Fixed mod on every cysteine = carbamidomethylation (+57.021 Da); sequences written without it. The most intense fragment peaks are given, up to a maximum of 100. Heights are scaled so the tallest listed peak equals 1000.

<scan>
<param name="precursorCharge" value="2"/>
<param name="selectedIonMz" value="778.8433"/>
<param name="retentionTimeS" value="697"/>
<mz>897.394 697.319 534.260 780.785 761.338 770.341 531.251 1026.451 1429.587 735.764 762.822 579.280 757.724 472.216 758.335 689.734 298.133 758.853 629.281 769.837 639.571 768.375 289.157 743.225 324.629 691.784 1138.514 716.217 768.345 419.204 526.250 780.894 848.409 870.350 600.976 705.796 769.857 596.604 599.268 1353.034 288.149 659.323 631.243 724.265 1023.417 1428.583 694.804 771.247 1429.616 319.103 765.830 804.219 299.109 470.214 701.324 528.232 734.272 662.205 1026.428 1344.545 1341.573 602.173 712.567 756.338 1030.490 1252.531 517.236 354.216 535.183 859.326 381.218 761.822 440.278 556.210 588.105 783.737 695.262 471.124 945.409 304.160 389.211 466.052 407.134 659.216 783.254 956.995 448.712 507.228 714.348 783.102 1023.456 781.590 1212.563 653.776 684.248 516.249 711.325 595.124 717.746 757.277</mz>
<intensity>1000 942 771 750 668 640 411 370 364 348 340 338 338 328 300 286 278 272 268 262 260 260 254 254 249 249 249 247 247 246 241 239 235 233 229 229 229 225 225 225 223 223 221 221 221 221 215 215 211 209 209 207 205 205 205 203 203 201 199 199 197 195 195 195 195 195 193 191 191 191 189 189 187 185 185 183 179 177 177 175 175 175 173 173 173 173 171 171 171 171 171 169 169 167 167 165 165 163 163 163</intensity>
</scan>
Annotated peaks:
m/z 534.260: y5
m/z 697.319: y6
m/z 768.375: y7
m/z 897.394: y8
m/z 1026.451: y9
m/z 1341.573: y11
m/z 1428.583: y12
m/z 531.251: b4
m/z 1023.456: b8
m/z 691.784: b12^2
m/z 516.249: y5-18
m/z 517.236: y5-17
m/z 705.796: y12-18^2
m/z 769.857: precursor-18^2
m/z 770.341: precursor-17^2
m/z 1429.587: y12 iso1
Best candidate: KSEWEEAYTNSGR [0.99]
Precursor mass error: -11.7 ppm | Matched intensity: 25% | Cleavages seen: 8 of 12

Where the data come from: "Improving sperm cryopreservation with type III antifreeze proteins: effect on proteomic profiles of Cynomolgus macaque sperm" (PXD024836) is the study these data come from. Sample details: organism: Macaca fascicularis; material: sperm. Proteins were cut into peptides with trypsin. Data acquired on timsTOF Pro.